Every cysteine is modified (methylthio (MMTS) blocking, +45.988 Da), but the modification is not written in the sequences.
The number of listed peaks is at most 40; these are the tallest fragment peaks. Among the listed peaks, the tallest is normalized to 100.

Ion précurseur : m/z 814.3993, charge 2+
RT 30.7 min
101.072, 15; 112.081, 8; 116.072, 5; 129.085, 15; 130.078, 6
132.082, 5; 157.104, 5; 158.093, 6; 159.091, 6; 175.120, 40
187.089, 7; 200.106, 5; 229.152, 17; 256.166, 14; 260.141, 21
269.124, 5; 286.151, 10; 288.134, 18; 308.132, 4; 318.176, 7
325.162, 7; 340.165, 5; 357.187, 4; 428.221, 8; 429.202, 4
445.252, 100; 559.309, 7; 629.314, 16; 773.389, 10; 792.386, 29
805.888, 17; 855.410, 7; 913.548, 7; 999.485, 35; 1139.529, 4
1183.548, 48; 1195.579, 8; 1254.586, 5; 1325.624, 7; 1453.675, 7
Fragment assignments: 175.12 y1 +R | 445.25 y4 +AAQ | 773.39 y7 +NVD | 999.49 y9 +PE | 288.13 b2 +TW | 629.31 b5 +QGR | 855.41 b7 +PE | 1183.55 b10 +NVD | 1254.59 b11 +A | 1325.62 b12 +A | 1453.68 b13 +Q | 158.09 y1-NH3 | 286.15 y2-NH3 | 357.19 y3-NH3 | 428.22 y4-NH3 | 1195.58 y11-NH3 | 260.14 a2 | 805.89 p-NH3^2 | 101.07 Imm-Q | 159.09 Imm-W
Top hit: TWQGRPENVDAAQR, high, 99%
Modified residues: none
Error: -1.4 ppm
Matched intensity: 70%
Precursor neutral mass: 1626.784 Da

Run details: The sample under study is from Solanum tuberosum. The study compares tuber proteomes of potato cultivars and diploid Solanum hybrid clones that are highly resistant or susceptible to the soft-rot bacterium Dickeya solani. Tubers were wounded and inoculated with bacteria, mock-inoculated with water, or left intact, and sampled 8 hours later for label-free proteomics. Conditions of this sample: material: tuber tissue. enzyme=trypsin. The mass spectrometer was Q Exactive.